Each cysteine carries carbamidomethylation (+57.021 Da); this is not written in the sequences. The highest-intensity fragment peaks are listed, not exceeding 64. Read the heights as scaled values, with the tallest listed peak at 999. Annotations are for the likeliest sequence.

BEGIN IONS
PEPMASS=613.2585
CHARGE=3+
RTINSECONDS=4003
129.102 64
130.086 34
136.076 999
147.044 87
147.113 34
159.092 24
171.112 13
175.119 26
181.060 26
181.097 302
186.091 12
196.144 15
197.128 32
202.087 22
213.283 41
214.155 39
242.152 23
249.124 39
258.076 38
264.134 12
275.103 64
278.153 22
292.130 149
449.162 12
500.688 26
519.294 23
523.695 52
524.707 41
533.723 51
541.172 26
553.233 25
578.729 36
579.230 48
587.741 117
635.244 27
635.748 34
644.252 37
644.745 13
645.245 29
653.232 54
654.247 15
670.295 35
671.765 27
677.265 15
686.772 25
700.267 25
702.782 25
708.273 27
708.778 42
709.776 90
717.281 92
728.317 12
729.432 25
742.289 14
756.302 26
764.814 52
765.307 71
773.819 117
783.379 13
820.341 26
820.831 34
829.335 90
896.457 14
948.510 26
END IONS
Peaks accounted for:
- y1-H2O, 129.102
- y1-NH3, 130.086
- imm. Y, 136.076
- y1, 147.113
- internal-LG, 171.112
- internal-QL-CO, 214.155
- internal-QL, 242.152
- a2, 264.134
- b2-NH3, 275.103
- y2, 278.153
- b2, 292.130
- y4, 519.294
- y12-H2O(2+), 708.273
- y12-H2O(2+) iso1, 708.778
- y12(2+), 717.281
- y6, 729.432
- y13-H2O(2+), 764.814
- y13-NH3(2+), 765.307
- y13(2+), 773.819
- y14-NH3(2+), 829.335
Interpretation: YQLGSDCSCPILQMK, carrying a calcium ion in place of two protons (+37.947 Da) at an undetermined site 90%
Measured neutral mass: 1836.754 Da

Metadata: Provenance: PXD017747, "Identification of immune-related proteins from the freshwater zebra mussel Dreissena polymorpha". The analysed material came from Dreissena polymorpha. Proteins were subjected to digestion with trypsin. Mass spectrometer: Q Exactive HF.